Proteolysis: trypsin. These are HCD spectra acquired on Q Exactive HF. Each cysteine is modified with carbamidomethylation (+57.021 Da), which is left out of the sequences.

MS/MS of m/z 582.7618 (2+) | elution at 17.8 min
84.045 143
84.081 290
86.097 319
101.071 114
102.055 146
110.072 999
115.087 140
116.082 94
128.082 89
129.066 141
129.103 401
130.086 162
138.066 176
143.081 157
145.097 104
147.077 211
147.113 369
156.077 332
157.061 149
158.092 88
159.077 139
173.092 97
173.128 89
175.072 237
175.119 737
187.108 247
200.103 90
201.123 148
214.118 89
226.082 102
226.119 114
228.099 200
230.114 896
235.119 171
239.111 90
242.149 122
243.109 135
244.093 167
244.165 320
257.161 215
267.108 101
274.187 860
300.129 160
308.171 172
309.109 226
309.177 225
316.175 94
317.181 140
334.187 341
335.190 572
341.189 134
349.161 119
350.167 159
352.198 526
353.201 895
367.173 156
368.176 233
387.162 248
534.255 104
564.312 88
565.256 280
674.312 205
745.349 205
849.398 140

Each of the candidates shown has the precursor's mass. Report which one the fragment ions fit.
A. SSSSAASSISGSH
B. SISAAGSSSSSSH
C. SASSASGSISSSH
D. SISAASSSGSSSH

Choose A, SSSSAASSISGSH. How many b and y ions match? 7 for A, 3 for B, 4 for C and 3 for D.

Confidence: near certain
Assignments: [(156.08, "y1"), (243.11, "y2"), (300.13, "y3"), (387.16, "y4"), (674.31, "y7"), (745.35, "y8"), (175.07, "b2"), (138.07, "y1-H2O"), (157.06, "b2-H2O"), (244.09, "b3-H2O"), (147.08, "a2"), (230.11, "int(SAA)"), (86.10, "L/I immonium"), (110.07, "H immonium")]